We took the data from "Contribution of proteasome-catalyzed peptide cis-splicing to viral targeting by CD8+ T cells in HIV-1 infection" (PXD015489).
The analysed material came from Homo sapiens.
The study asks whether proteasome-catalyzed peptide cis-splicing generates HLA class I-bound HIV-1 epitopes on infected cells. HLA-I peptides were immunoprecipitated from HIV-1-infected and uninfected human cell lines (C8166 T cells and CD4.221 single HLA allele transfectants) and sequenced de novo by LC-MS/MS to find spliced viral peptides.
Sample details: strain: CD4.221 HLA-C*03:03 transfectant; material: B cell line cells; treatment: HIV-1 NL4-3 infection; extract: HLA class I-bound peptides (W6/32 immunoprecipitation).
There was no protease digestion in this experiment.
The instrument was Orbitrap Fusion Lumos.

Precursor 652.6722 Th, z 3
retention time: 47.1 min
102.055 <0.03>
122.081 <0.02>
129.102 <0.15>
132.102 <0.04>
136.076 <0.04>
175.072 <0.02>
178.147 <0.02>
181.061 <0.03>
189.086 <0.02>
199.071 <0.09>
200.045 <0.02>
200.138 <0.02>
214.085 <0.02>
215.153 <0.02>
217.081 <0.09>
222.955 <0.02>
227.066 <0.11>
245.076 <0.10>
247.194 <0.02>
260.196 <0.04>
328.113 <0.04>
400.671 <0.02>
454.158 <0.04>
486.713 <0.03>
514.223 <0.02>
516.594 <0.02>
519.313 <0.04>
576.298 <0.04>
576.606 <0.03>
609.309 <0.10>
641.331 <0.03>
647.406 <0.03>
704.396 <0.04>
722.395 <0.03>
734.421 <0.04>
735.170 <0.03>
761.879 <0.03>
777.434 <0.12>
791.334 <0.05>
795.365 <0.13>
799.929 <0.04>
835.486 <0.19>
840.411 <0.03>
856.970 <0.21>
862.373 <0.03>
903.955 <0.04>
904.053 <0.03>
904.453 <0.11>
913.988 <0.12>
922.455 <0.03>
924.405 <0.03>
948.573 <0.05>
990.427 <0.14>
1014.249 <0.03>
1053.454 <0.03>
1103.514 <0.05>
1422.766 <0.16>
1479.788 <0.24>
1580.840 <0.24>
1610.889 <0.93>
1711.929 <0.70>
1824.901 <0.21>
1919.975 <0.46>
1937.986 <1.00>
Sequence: EDTGSYRAQISTKTSAKL
P(correct): 0.99
Formula: C82H138N24O31; Monoisotopic mass: 1954.9960 Da; Precursor mass error: -0.6 ppm; Matched intensity: 48%; Bonds covered: 10 of 17; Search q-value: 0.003; Protein match: SLAM family member 6 (SLAMF6, Q96DU3); Protein positions: 102-119; Organism: Homo sapiens; Measured neutral mass: 1954.995 Da
Fragment annotation: [(102.06, "a1"), (132.10, "y1"), (136.08, "Y immonium"), (189.09, "internal-ST"), (200.14, "internal-AK"), (217.08, "a2"), (227.07, "b2-H2O"), (245.08, "b2"), (260.20, "y2"), (328.11, "b3-H2O"), (519.31, "y5"), (647.41, "y6"), (777.43, "y14^2+"), (791.33, "b7-H2O"), (835.49, "y8"), (862.37, "b8-H2O"), (903.96, "b17-H2O^2+"), (904.45, "b17-NH3^2+"), (913.99, "y17^2+"), (948.57, "y9"), (990.43, "b9-H2O"), (1103.51, "b10-H2O"), (1610.89, "y15"), (1711.93, "y16"), (1824.90, "b17")]